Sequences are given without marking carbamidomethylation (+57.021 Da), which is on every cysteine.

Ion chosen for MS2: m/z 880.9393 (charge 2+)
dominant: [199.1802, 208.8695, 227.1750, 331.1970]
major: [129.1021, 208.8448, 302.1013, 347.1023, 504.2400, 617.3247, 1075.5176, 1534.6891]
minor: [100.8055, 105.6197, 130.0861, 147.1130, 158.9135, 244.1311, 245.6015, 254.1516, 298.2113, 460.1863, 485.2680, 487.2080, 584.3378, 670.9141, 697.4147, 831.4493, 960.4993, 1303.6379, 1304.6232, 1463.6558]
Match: LIACDLDETLLNDQK
ID confidence: near certain
Alternatives: n/a
Mods: only the fixed ones
Theoretical neutral mass: 1759.8662 Da
Organism: Liquorilactobacillus hordei
Observed mass: 1759.864 Da
Order taken from the database: D5-L6, T9-L10, N12-Q14
Fragment annotation: 199.1802 (a2), 227.1750 (b2), 617.3247 (y5), 1534.6891 (y13), 504.2400 (y4), 347.1023 (internal ACD), 1075.5176 (y9), 129.1021 (y1-H2O), 298.2113 (b3), 1303.6379 (y11), 960.4993 (y8), 1463.6558 (y12), 130.0861 (y1-NH3), 831.4493 (y7), 147.1130 (y1), 460.1863 (internal IACD), 487.2080 (y4-NH3)

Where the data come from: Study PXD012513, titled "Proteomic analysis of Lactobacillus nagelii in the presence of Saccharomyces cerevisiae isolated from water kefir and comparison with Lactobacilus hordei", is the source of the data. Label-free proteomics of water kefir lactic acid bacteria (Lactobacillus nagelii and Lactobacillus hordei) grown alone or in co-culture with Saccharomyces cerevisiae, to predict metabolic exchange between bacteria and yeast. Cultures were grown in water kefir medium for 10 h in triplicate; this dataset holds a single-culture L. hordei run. Experimental condition: organism: Liquorilactobacillus hordei; strain: TMW 1.1822; material: whole culture cells; treatment: none (single culture); time: 10 hour; medium: water kefir medium. Digestion protease: trypsin. Instrument: Q Exactive HF (fragmentation by HCD).